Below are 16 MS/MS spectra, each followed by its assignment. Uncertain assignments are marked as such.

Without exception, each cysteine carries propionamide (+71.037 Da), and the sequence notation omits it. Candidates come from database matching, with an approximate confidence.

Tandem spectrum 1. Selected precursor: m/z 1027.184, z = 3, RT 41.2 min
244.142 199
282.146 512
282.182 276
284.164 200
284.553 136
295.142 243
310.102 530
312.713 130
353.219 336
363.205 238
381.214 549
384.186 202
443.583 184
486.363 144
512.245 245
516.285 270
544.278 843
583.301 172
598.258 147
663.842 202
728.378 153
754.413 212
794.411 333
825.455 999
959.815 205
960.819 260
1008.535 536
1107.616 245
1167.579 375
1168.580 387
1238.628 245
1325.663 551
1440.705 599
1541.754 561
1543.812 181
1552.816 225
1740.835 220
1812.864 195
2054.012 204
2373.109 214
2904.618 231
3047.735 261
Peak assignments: none made
Possible identities: no peptide assigned

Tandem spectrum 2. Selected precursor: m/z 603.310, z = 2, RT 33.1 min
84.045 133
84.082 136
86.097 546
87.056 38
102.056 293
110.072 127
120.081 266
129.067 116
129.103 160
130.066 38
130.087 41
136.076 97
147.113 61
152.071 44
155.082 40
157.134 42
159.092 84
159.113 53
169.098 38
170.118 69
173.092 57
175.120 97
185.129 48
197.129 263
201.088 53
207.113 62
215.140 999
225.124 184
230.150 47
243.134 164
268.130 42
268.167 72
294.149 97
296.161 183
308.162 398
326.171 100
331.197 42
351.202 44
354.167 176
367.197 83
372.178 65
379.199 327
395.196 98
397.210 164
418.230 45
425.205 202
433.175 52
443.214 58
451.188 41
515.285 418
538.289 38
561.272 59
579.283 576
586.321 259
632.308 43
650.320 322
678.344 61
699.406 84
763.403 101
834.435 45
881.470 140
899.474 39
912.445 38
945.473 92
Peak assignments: none made
Possible identities: unidentified

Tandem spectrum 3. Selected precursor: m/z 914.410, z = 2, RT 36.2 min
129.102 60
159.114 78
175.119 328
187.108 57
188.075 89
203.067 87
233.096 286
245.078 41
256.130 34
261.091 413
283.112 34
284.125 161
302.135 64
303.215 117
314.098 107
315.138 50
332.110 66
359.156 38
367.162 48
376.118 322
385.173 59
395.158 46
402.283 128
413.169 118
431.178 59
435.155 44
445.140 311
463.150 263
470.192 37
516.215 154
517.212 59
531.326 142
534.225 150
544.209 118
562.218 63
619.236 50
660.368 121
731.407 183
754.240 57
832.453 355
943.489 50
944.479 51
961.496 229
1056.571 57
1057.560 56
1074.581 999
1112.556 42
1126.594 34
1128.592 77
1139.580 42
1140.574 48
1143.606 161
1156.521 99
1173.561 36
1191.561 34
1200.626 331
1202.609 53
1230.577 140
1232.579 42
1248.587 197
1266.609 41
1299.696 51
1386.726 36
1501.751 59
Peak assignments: none made
Possible identities: no peptide assigned

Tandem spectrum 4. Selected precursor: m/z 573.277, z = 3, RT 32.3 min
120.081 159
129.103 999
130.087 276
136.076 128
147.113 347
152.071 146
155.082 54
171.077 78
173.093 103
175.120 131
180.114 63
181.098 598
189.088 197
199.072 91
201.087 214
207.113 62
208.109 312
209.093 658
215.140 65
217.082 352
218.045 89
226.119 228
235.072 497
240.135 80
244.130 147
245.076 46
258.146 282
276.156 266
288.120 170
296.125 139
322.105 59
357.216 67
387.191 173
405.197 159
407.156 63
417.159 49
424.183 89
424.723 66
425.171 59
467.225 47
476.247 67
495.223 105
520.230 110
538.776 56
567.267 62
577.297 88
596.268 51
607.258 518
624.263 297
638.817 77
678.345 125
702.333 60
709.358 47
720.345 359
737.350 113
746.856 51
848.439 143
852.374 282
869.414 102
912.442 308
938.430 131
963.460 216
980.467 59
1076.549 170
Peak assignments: none made
Possible identities: unknown

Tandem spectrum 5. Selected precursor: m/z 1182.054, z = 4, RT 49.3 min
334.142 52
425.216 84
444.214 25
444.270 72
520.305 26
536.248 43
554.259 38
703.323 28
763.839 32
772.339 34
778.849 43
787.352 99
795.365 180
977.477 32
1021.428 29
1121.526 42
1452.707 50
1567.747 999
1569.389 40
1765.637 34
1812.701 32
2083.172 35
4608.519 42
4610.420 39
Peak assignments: none made
Possible identities: unknown

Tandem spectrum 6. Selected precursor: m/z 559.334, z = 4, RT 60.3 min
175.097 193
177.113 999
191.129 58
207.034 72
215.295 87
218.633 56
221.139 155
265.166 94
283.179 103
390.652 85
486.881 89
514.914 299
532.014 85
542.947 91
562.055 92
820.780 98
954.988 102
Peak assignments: none made
Possible identities: no confident match

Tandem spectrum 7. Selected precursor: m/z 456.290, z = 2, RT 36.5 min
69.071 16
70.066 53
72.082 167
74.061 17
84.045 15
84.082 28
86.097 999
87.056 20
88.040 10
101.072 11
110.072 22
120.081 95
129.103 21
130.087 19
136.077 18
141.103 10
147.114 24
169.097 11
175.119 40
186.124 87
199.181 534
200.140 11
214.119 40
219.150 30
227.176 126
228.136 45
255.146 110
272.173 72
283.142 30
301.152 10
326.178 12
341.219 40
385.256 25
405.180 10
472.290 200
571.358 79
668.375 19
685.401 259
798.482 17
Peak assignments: none made
Possible identities: none found

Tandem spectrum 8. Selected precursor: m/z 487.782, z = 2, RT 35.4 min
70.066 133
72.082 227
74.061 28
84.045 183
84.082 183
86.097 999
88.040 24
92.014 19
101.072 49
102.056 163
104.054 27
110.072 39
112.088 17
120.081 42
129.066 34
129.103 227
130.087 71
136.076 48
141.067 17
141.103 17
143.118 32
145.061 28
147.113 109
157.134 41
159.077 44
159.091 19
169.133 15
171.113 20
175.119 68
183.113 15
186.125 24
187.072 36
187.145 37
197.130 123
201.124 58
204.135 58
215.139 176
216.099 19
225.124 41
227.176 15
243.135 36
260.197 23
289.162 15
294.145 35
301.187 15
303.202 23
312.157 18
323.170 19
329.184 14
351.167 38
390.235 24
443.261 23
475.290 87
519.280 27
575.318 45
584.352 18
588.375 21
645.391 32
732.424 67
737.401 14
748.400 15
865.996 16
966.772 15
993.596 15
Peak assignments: {"y1": 147.113, "y2": 260.197, "y5": 475.290, "y6": 588.375, "y7": 645.391, "y8": 732.424, "b2": 243.135, "y1-H2O": 129.103, "y1-NH3": 130.087, "b2-H2O": 225.124, "b3-H2O": 312.157, "a1": 102.056, "a2": 215.139, "int. SA-H2O": 141.067, "int. GL-CO": 143.118, "int. SG": 145.061, "int. SA": 159.077, "int. GL": 171.113, "int. LS-H2O": 183.113, "int. LS": 201.124, "int. GSA": 216.099, "int. LGSA": 329.184, "immonium E-H2O": 84.045, "immonium K-NH3": 84.082, "immonium L/I": 86.097}
Possible identities:
1) ELSGLGSALK: 95%
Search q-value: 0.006; Organism: Homo sapiens

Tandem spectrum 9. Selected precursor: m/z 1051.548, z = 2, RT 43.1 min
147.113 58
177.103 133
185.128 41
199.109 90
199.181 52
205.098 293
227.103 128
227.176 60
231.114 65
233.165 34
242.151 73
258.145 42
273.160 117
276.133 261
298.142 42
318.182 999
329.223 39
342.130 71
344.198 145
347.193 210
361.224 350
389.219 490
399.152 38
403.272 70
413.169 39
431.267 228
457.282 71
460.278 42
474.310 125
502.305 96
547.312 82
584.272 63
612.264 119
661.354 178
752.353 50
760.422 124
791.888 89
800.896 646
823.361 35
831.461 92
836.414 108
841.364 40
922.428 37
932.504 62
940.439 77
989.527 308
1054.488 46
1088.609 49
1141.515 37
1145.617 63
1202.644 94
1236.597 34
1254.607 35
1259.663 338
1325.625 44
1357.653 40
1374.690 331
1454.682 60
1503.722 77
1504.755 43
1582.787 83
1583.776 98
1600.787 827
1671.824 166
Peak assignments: none made
Possible identities: unknown

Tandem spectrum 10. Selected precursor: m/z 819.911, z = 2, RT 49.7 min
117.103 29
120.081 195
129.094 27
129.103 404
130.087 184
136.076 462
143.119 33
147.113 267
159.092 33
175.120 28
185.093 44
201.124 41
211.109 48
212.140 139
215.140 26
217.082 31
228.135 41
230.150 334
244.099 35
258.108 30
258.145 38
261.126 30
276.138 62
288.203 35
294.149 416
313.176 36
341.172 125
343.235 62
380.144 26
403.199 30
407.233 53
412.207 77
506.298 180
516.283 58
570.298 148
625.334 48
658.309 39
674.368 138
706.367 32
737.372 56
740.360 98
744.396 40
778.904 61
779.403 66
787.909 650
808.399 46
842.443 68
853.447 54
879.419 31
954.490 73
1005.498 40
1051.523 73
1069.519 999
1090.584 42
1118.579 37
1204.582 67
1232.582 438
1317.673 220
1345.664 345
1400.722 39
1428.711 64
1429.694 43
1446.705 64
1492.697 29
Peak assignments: none made
Possible identities: no reliable match

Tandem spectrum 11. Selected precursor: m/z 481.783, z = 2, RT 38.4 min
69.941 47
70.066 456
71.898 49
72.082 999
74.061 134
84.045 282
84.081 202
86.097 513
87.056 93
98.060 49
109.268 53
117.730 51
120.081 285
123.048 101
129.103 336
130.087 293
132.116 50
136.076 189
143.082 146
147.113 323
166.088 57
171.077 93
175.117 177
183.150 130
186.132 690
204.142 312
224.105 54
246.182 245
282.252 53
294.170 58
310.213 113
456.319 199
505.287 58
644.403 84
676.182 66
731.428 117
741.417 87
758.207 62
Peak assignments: none made
Possible identities: no confident match

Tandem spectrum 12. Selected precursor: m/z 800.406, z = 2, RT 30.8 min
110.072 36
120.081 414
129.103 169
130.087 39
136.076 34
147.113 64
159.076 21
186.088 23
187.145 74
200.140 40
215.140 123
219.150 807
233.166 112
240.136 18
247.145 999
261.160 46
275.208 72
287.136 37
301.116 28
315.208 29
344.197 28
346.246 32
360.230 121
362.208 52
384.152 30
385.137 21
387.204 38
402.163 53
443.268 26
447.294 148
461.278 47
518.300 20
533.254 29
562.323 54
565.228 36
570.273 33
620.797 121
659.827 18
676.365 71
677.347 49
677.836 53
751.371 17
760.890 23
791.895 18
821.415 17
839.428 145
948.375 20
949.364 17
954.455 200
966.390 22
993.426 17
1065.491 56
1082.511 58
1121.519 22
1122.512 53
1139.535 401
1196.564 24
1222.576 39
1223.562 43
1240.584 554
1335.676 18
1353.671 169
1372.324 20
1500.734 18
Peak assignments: none made
Possible identities: none found

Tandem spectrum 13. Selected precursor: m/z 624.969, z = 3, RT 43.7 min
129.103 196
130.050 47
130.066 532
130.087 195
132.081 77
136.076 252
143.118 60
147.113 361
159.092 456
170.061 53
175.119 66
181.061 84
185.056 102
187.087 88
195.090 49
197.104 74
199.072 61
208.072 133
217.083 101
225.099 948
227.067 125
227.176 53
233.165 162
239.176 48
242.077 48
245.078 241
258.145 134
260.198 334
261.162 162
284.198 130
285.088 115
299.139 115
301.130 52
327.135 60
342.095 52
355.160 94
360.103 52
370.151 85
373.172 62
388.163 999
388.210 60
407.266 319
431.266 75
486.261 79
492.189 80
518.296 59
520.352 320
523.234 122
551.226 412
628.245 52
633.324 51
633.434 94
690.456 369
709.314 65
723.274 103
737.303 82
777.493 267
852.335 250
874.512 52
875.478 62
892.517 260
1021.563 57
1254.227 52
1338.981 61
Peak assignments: {"y1": 147.113, "y2": 260.198, "y3": 407.266, "y4": 520.352, "y5": 633.434, "y6": 690.456, "y7": 777.493, "y8": 892.517, "y9": 1021.563, "b2": 225.099, "b3": 388.163, "b4": 551.226, "b5": 737.303, "b6": 852.335, "y1-H2O": 129.103, "y1-NH3": 130.087, "y8-H2O": 874.512, "b3-H2O": 370.151, "a2": 197.104, "a4": 523.234, "a5": 709.314, "int. DE-CO": 217.083, "int. DE-H2O": 227.067, "int. LL": 227.176, "int. LF-CO": 233.165, "int. DE": 245.078, "int. SGL": 258.145, "int. LF": 261.162, "int. GLL": 284.198, "int. YY-CO": 299.139, "int. HY": 301.130, "int. YY": 327.135, "int. DED-H2O": 342.095, "int. DED": 360.103, "int. DSGL": 373.172, "int. GLLF": 431.266, "int. YYWD": 628.245, "immonium Y": 136.076, "immonium W": 159.092}
Possible identities:
1) SHYYWDEDSGLLFLK: 99%
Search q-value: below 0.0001; Organism: Homo sapiens

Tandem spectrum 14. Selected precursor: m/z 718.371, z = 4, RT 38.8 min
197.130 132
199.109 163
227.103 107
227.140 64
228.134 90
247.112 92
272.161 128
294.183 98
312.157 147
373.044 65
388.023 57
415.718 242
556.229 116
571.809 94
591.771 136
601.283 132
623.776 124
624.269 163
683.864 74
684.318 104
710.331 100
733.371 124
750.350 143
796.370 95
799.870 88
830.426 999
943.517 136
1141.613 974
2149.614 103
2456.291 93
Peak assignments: {"y6": 733.371, "y7": 830.426, "y7^2": 415.718, "y8": 943.517, "y10": 1141.613, "b3": 272.161, "b14-H2O^2": 750.350, "int. PV": 197.130, "int. TP": 199.109, "int. PE": 227.103, "int. VM(+15.99)": 247.112, "int. PVD": 312.157, "int. PEEEA": 556.229, "int. PEEEAK": 684.318}
Possible identities:
1) VATPVDWKDGDSVM(+15.99)VLPTIPEEEAKK: 60%

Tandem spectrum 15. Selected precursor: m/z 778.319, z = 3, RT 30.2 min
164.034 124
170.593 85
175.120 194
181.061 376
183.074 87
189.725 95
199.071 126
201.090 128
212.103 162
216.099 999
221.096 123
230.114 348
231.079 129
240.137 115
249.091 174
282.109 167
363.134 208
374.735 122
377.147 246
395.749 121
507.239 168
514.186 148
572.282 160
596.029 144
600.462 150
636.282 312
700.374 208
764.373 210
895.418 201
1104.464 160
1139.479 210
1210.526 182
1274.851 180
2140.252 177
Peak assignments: {"y1": 175.120, "y4": 507.239, "y5": 636.282, "y6": 764.373, "y7": 895.418, "y9": 1139.479, "y10": 1210.526, "b2": 216.099, "b3": 363.134, "y5-CH4SO": 572.282, "y6-CH4SO": 700.374, "b2-NH3": 199.071, "int. EA": 201.090, "int. TQ-H2O": 212.103, "int. M(+15.99)T-CO": 221.096, "int. TQ": 230.114, "int. M(+15.99)T-H2O": 231.079, "int. M(+15.99)T": 249.091}
Possible identities:
1) SQM(+15.99)TQEASDEAEDMKEAM(+15.99)NR: 90%
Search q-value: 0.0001; Organism: Homo sapiens

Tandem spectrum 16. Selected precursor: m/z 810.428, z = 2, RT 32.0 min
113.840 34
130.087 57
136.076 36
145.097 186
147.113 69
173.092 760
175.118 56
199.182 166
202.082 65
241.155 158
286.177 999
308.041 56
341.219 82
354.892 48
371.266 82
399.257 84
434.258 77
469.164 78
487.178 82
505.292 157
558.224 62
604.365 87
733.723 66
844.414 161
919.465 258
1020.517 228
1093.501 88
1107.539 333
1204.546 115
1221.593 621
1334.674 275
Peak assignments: {"y1": 147.113, "y3": 434.258, "y4": 505.292, "y5": 604.365, "y8": 919.465, "y9": 1020.517, "y10": 1107.539, "y11": 1221.593, "y12": 1334.674, "b2": 173.092, "b3": 286.177, "b4": 399.257, "y1-NH3": 130.087, "a2": 145.097, "a4": 371.266, "int. NS": 202.082, "int. LIN": 341.219}
Possible identities:
1) TALINSTGEEVAMRK: 99%
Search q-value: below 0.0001; Organism: Homo sapiens

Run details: The specimen is from Homo sapiens. Conditions of this sample: material: primary hepatic stellate cells; treatment: vehicle (PBS); time: 1 h; extract: anti-His tag co-immunoprecipitation. Proteolysis: trypsin. Peptides were fragmented with HCD and the spectra were recorded on Orbitrap Fusion.